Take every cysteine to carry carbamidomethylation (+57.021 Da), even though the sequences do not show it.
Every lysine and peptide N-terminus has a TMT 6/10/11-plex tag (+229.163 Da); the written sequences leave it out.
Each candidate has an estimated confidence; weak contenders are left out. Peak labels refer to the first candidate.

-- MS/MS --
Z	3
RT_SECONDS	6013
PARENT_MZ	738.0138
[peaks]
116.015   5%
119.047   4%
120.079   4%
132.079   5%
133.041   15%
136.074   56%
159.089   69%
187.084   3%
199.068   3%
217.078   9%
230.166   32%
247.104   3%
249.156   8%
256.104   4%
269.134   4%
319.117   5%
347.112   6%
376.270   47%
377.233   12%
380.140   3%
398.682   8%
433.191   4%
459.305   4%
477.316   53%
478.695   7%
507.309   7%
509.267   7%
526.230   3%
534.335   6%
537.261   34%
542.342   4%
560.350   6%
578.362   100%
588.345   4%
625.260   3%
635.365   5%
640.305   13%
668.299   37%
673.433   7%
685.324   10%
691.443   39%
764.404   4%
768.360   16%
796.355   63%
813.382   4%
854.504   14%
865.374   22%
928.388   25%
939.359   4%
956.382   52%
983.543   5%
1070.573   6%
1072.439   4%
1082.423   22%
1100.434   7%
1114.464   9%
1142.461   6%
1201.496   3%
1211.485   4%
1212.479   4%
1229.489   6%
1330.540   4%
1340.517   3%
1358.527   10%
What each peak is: {"y1 +K": 376.270, "y2 +T": 477.316, "y3 +T": 578.362, "y4 +L": 691.443, "y5 +Y": 854.504, "y6 +E": 983.543, "y7 +S": 1070.573, "b1 +F": 377.233, "b2 +C": 537.261, "b3 +M": 668.299, "b4 +Q": 796.355, "b5 +C": 956.382, "b6 +W": 1142.461, "b7 +S": 1229.489, "b8 +E": 1358.527, "y2-H2O": 459.305, "y3-H2O": 560.350, "y4-H2O": 673.433, "b5-NH3": 939.359, "b7-H2O": 1211.485, "b8-H2O": 1340.517, "a2": 509.267, "a3": 640.305, "a4": 768.360, "a5": 928.388, "a6": 1114.464, "a7": 1201.496, "a8": 1330.540, "internal SE-H2O": 199.068, "internal SE": 217.078, "internal CW-CO": 319.117, "internal CW": 347.112, "internal SEY": 380.140, "F immonium": 120.079, "C(cam) immonium": 133.041, "Y immonium": 136.074, "W immonium": 159.089, "whole tag": 230.166, "b7-H2O 13C": 1212.479}
Call: FCMQCWSEYLTTK
Match probability: 0.99
Modified residues: only the fixed ones | Formula: C93[13C]8H152N20[15N]2O27S3 | Calculated mass: 2211.0568 Da | Precursor error: -16.8 ppm | Matched intensity: 83% | Cleavages seen: 12 of 12 | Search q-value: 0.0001 | Protein match: E3 ubiquitin-protein ligase ARIH1 (Arih1, Q9Z1K5) | Residues the ladder does not order: none

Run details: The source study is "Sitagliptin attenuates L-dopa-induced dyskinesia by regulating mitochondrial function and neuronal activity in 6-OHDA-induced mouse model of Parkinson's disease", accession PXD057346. The sample derives from Mus musculus. The sample: run type: fraction series; material: striatum; mixed conditions: vehicle + L-dopa and sitagliptin + L-dopa; fraction: fraction 01. Enzymatic digestion was performed using trypsin. Acquisition: HCD on Orbitrap Exploris 240.